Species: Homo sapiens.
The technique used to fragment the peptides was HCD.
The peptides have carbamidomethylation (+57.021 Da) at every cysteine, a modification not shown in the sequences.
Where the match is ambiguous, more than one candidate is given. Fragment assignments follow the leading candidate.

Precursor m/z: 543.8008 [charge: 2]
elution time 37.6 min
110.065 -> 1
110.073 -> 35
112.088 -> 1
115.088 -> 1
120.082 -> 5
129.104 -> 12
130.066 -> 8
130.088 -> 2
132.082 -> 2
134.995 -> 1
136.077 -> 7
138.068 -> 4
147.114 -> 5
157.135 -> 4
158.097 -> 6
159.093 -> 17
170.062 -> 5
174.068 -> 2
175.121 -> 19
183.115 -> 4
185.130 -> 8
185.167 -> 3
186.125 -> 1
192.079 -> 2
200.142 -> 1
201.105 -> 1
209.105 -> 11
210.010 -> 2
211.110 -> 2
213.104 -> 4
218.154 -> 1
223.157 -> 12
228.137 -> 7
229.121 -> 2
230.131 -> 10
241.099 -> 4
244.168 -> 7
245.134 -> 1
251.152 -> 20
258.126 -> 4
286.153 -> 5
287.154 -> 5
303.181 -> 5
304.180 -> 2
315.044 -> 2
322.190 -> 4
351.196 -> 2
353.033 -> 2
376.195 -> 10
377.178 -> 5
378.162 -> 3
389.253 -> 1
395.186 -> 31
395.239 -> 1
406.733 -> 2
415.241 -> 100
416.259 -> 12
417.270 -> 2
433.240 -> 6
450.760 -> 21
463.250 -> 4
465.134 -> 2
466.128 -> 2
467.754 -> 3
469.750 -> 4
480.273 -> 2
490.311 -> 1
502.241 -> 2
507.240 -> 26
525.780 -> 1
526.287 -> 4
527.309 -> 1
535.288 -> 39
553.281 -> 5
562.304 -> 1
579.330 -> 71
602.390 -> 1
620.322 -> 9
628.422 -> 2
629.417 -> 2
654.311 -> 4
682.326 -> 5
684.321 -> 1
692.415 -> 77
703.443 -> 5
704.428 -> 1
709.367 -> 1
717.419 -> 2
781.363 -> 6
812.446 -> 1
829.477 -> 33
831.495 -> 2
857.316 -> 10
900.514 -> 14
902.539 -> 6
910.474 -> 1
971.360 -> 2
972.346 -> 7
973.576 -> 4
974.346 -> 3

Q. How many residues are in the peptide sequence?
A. 8 amino acid residues.

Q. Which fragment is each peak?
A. 175.121 y1 +R | 303.181 y2 +Q | 579.330 y4 +YL | 692.415 y5 +L | 829.477 y6 +H | 415.241 y6 2+ | 900.514 y7 +A | 450.760 y7 2+ | 258.126 b2 +WA | 395.186 b3 +H | 286.153 y2-NH3 | 562.304 y4-NH3 | 812.446 y6-NH3 | 406.733 y6-NH3 2+ | 377.178 b3-H2O | 230.131 a2 | 535.288 parent-NH3 2+ | 209.105 internal-AH | 223.157 internal-HL-CO | 251.152 internal-HL | 322.190 internal-AHL | 110.073 imm(H) | 112.088 imm(R-NH3) | 136.077 imm(Y) | 159.093 imm(W)

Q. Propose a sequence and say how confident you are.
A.
* WAHLYLQR	0.99